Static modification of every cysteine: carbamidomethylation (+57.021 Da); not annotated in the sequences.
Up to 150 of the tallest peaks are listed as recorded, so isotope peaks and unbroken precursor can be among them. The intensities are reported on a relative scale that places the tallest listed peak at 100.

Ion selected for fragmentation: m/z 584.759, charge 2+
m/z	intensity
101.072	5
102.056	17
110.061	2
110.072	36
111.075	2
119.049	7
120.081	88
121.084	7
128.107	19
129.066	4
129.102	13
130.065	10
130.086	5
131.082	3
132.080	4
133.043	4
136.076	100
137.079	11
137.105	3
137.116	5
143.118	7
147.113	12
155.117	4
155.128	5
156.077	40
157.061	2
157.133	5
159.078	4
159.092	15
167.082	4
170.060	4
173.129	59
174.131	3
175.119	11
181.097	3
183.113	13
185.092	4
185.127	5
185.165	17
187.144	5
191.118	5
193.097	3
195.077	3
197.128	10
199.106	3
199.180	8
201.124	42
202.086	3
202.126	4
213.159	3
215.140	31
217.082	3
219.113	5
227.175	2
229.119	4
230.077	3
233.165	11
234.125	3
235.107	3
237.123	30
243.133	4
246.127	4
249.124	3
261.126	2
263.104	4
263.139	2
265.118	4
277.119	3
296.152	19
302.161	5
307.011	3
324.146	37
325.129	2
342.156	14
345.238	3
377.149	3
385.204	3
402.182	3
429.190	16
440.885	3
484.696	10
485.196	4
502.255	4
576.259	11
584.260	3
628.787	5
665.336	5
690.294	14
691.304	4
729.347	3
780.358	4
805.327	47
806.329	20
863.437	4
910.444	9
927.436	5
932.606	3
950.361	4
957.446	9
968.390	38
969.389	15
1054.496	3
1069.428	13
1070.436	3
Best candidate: VTYN(deam)NFSWH
P(correct): 98%
Chemical formula: C55H69N13O16
Intensity explained: 63%
Observed mass: 1167.503 Da
Marked peaks: 156.077: y1, 342.156: y2, 429.190: y3, 576.259: y4, 690.294: y5, 805.327: y6, 968.390: y7, 484.696: y7²⁺, 1069.428: y8, 201.124: b2, 324.146: y2-H2O, 183.113: b2-H2O, 173.129: a2, 230.077: int. N(deam)N, 235.107: int. FS, 237.123: int. TY-CO, 265.118: int. TY, 110.072: immonium H, 120.081: immonium F, 136.076: immonium Y, 159.092: immonium W, 111.075: immonium H M+1, 121.084: immonium F M+1, 137.079: immonium Y M+1, 174.131: a2 M+1, 202.126: b2 M+1, 485.196: y7²⁺ M+1, 691.304: y5 M+1, 806.329: y6 M+1, 969.389: y7 M+1, 1070.436: y8 M+1

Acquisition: Origin (species): Homo sapiens. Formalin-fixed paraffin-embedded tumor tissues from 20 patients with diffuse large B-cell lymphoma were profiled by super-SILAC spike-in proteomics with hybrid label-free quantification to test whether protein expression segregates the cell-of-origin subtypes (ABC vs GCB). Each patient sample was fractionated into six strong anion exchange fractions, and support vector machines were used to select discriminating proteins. Recorded for this sample: material: formalin-fixed paraffin-embedded tumor tissue; clinical group: diffuse large B-cell lymphoma; mixed: patient tumor and super-SILAC cell line standard; extract: tryptic peptides, strong anion exchange fractionation. Fragmentation technique: HCD.